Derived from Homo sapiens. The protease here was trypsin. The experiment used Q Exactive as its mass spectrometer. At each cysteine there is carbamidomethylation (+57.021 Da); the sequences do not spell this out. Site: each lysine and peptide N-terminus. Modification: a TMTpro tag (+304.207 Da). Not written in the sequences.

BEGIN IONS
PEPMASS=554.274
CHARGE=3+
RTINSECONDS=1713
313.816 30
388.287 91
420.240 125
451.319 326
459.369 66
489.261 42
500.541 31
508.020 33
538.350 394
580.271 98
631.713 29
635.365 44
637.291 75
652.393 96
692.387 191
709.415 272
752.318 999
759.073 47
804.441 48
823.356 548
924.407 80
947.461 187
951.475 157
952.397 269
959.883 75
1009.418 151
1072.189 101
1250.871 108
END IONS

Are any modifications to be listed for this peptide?
No modification to report.

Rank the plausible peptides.
DCGDAEGNSK 0.99

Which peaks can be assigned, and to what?
420.240 -> b1, 451.319 -> y1, 538.350 -> y2, 580.271 -> b2, 635.365 -> y3-17, 637.291 -> b3, 652.393 -> y3, 692.387 -> y4-17, 709.415 -> y4, 752.318 -> b4, 823.356 -> b5, 924.407 -> a6, 952.397 -> b6, 1009.418 -> b7

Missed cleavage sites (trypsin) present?
Zero missed sites.

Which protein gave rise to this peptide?
mRNA cap guanine-N(7) methyltransferase (RNMT, O43148), residues 94 to 103.